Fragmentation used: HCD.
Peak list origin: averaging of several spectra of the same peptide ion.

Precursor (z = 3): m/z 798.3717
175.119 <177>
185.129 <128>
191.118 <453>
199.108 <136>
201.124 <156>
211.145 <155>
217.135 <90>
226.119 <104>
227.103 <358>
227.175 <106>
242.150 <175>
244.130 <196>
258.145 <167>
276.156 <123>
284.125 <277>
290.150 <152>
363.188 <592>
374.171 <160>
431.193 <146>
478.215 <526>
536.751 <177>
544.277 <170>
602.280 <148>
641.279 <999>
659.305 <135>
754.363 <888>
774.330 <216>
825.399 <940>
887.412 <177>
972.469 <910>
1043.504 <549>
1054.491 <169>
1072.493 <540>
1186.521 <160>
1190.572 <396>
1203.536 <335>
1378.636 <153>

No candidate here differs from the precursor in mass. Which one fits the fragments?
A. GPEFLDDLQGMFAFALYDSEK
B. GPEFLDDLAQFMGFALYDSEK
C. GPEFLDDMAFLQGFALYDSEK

GPEFLDDLQGMFAFALYDSEK, choice A.

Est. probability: 0.99
Peaks accounted for: AL internal at 185.13, PE-CO internal at 199.11, PE internal at 227.10, LQ internal at 242.15, y2-H2O at 258.15, y2 at 276.16, b3 at 284.13, AFA internal at 290.15, y3 at 363.19, PEF internal at 374.17, b4 at 431.19, y4 at 478.22, b5 at 544.28, PEFLD internal at 602.28, y5 at 641.28, b6 at 659.31, y6 at 754.36, b7 at 774.33, y7 at 825.40, b8 at 887.41, y8 at 972.47, y9 at 1043.50, b10-H2O at 1054.49, b10 at 1072.49, y10 at 1190.57, b11 at 1203.54, y12 at 1378.64